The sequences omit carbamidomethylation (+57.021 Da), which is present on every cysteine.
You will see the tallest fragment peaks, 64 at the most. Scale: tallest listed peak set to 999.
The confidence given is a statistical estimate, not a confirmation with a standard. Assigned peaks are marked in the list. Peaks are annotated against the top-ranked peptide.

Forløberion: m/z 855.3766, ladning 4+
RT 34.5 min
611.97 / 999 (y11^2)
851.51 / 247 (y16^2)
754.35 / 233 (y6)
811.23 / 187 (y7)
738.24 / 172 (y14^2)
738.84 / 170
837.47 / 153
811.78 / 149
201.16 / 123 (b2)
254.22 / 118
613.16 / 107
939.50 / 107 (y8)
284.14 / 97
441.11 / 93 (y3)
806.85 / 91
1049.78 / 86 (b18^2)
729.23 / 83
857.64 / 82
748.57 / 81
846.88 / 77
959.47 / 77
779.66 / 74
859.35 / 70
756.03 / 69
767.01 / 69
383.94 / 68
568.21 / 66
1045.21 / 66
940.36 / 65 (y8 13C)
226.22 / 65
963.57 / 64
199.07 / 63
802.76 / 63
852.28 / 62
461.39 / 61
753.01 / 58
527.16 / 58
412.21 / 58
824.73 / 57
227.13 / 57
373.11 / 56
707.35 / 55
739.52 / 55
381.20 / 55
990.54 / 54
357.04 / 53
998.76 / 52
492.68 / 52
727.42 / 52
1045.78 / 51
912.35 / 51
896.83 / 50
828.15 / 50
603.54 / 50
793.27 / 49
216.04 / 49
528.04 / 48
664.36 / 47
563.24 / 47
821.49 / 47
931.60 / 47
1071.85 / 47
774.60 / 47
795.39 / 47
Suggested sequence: SLSQQENEEEREEEPEPGVPGEQGPSEEHR (high)
Modified residues: none | Molecular formula: C138H212N42O60 | Precursor mass error: -1.6 ppm | Protein: Protein timeless homolog (Timeless, Q9R1X4) | Position in protein: 1094-1123 | Species: Mus musculus | Peptide ends: one end was not made by the enzyme | Residues whose order the peaks leave open: S1-L2, S3-E14, P15-E16, P17-G18, P20-E22, P25-E27, E28-R30

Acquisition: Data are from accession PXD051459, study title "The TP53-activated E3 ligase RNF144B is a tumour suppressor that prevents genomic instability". The specimen is from Mus musculus. Proteins were proteolysed with trypsin. Precursors were fragmented using HCD; instrument: Orbitrap Eclipse. Expect fragment mass errors of up to 0.5 m/z.